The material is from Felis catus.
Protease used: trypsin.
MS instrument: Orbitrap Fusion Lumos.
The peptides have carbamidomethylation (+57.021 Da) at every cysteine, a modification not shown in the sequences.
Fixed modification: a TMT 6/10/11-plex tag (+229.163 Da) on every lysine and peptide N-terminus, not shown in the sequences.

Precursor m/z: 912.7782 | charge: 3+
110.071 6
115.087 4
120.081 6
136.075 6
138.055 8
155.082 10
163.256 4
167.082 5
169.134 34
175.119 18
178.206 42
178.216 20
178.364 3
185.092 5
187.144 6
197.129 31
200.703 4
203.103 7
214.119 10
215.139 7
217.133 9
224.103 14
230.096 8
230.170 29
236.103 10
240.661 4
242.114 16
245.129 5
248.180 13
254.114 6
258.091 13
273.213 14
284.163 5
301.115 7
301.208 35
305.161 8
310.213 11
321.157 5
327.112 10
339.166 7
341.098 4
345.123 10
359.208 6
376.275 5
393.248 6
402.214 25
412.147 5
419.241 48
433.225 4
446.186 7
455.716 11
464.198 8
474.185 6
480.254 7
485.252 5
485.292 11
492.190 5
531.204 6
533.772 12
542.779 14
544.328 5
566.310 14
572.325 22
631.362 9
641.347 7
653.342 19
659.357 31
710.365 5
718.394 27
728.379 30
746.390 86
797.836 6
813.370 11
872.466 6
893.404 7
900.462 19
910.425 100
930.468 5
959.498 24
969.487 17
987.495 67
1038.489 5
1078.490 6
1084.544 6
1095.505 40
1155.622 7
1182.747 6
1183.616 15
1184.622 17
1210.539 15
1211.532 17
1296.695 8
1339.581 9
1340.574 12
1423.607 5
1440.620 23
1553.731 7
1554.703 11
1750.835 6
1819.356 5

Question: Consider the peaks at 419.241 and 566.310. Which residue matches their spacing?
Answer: A gap of 147.069 fits phenylalanine (F), residue mass 147.068.

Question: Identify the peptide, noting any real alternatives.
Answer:
1) APSSSSPGSPVLTEDGQPCSFPFR	99%

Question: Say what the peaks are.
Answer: y1 at 175.12, y3 at 419.24, y4 at 566.31, y5 at 653.34, y6 at 813.37, y7 at 910.43, y7(2+) at 455.72, y8 at 1038.49, y9 at 1095.51, y10 at 1210.54, y11 at 1339.58, y12 at 1440.62, b1 at 301.21, b3 at 485.29, b4 at 572.33, b5 at 659.36, b6 at 746.39, b8 at 900.46, b9 at 987.50, b10 at 1084.54, b11 at 1183.62, b12 at 1296.70, y2-17 at 305.16, y3-17 at 402.21, y7-17 at 893.40, y12-17 at 1423.61, b5-18 at 641.35, b6-18 at 728.38, b9-18 at 969.49, a1 at 273.21, a4 at 544.33, a5 at 631.36, a6 at 718.39, a8 at 872.47, a9 at 959.50, a11 at 1155.62, internal PG at 155.08, internal PS-18 at 167.08, internal PV-28 at 169.13, internal PS at 185.09, internal LT-28 at 187.14, internal PV at 197.13, internal LT at 215.14, internal FP-28 at 217.13, internal SPG-18 at 224.10, internal PC-28 at 230.10, internal SPG at 242.11, internal FP at 245.13, internal PC at 258.09, internal SPV at 284.16, internal DGQ at 301.12, internal PVL at 310.21, internal PCS-18 at 327.11, internal PGSP at 339.17, internal PCS at 345.12, internal PSSSS at 446.19, internal PCSF at 492.19, immonium F at 120.08, whole tag at 230.17, b11+i at 1184.62, y10+i at 1211.53, y11+i at 1340.57

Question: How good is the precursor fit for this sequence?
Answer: Theory gives m/z 912.7761; the error is then +2.3 ppm.

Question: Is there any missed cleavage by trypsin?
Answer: No missed sites.

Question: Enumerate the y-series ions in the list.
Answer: y1, y3, y4, y5, y6, y7, y8, y9, y10, y11 and y12.

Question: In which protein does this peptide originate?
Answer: HGF activator (HGFAC, A0ABI7Z6V4), residues 85 to 108.